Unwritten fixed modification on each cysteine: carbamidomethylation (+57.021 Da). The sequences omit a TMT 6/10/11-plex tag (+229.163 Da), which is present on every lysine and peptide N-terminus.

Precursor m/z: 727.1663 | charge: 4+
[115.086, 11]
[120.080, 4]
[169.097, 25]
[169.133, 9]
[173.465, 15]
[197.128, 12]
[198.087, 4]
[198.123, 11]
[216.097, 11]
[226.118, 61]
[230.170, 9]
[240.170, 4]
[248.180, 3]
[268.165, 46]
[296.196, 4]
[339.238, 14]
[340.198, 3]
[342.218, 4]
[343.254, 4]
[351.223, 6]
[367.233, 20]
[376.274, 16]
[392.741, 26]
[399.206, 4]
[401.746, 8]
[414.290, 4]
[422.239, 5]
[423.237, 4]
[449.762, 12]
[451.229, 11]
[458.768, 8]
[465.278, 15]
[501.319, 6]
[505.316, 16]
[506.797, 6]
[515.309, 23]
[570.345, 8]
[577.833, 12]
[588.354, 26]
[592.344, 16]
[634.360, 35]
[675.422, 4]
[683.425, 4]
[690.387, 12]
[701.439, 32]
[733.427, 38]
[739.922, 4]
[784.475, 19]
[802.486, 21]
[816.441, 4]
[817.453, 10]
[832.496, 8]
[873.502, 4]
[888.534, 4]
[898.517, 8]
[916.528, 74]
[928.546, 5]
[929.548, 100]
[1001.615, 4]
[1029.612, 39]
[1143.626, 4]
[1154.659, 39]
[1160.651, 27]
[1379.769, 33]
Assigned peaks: 376.274 (y1 +K), 505.316 (y2 +E), 634.360 (y3 +E), 733.427 (y4 +V), 832.496 (y5 +V), 929.548 (y6 +P), 465.278 (y6^2+), 1154.659 (y8 +PQ), 577.833 (y8^2+), 1379.769 (y10 +PQ), 690.387 (y10^2+), 739.922 (y11^2+ +V), 873.502 (y14^2+ +PAV), 343.254 (b1 +I), 414.290 (b2 +A), 501.319 (b3 +S), 588.354 (b4 +S), 701.439 (b5 +I), 802.486 (b6 +T), 916.528 (b7 +N), 1029.612 (b8 +L), 1160.651 (b9 +M), 570.345 (b4-18), 683.425 (b5-18), 784.475 (b6-18), 898.517 (b7-18), 1143.626 (b9-17), 888.534 (a7), 1001.615 (a8), 169.097 (int(PA)), 169.133 (int(VP-28)), 197.128 (int(VP)), 198.087 (int(TN-18)), 198.123 (int(PQ-28)), 216.097 (int(TN)), 226.118 (int(PQ)), 268.165 (int(PAV)), 296.196 (int(VVP)), 367.233 (int(PAVV)), 399.206 (int(MPAV)), 422.239 (int(VPQP)), 451.229 (int(PQPQ)), 592.344 (int(PAVVPQ)), 230.170 (whole tag)
Peptide candidates: {"IASSITNLMPAVVPQPQPVVEEK": 0.99}
Chemical formula: C125[13C]8H223N29[15N]2O38S
Error: -1.3 ppm
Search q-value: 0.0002
Organism: Chaetomium thermophilum
Observed mass: 2904.636 Da
Residues whose order the peaks leave open: P10-V12, P14-Q15, P16-Q17

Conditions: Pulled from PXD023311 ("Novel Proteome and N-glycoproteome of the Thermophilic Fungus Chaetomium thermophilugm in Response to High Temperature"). Material from Thermochaetoides thermophila was analysed. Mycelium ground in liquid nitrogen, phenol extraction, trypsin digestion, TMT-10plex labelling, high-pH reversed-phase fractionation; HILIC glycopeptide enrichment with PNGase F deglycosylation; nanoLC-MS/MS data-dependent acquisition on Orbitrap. Experimental condition: strain: CGMCC 3.17990; material: mycelium; medium: CCM medium; time: 3 days growth; temperature: 30, 50 and 55 °C mixed in one TMT set; fraction: 15. Enzyme used for proteolysis: trypsin. Instrument = Q Exactive Plus; fragmentation = HCD.